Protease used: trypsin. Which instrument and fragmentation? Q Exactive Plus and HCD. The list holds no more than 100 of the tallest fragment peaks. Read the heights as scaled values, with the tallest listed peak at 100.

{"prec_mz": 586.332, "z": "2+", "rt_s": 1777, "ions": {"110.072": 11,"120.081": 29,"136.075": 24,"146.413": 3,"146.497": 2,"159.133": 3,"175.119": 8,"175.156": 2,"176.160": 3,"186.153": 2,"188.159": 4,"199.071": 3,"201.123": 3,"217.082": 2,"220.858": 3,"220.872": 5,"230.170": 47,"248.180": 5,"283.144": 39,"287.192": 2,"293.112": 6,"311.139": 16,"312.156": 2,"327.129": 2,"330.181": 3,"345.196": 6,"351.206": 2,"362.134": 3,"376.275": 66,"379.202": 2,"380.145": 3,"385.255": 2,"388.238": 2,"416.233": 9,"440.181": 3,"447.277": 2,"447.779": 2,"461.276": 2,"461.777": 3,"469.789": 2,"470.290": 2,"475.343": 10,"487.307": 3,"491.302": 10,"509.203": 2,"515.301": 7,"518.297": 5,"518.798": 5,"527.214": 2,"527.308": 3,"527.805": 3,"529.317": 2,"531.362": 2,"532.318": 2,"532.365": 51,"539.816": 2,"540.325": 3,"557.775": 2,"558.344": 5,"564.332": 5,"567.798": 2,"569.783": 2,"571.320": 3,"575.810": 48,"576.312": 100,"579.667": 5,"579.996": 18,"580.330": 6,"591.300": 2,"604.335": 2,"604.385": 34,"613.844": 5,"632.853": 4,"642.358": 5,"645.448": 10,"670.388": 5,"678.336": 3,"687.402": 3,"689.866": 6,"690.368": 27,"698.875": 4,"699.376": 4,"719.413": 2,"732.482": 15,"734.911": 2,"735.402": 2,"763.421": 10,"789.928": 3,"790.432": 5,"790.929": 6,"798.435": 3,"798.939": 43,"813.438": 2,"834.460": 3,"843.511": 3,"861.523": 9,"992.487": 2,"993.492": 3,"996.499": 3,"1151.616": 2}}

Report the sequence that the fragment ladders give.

The 2+ precursor ion, m/z 586.332, has neutral mass 1170.649 Da.

Series: y; read from: C-terminus; start: water plus a proton (19.018):
y1 376.275: +357.257 = K(+229.16)
y2 475.343: +99.068 = V
y3 532.365: +57.022 = G
y4 645.448: +113.083 = L/I
y5 732.482: +87.034 = S
y6 861.523: +129.041 = E
The last y ion falls 310.13 short of MH+, which corresponds to possibly F + Y (order not shown)

Take a proton (1.007) as the start and read the b series from the N-terminus:
b2 311.139: +310.132 = possibly F + Y (order not shown)
b3 440.181: +129.042 = E
b4 527.214: +87.033 = S

Combined: (310.132 Da)ESLGVK(+229.16). These steps give only the mass of each gap. Leu and Ile weigh the same, so both are written L.

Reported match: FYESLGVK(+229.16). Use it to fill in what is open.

- FY: calculated 310.132, observed 310.132
The whole peptide comes to 1170.649 Da, against 1170.649 measured.

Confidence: 0.99
Labelled peaks:
- immonium F, 120.081
- immonium Y, 136.075
- cleaved tag, 230.170
- a2, 283.144
- b2, 311.139
- internal-YES-H2O, 362.134
- y1, 376.275
- internal-YES, 380.145
- b3, 440.181
- y2, 475.343
- b4-H2O, 509.203
- b4, 527.214
- y3, 532.365
- y4, 645.448
- y5, 732.482
- y6-H2O, 843.511
- y6, 861.523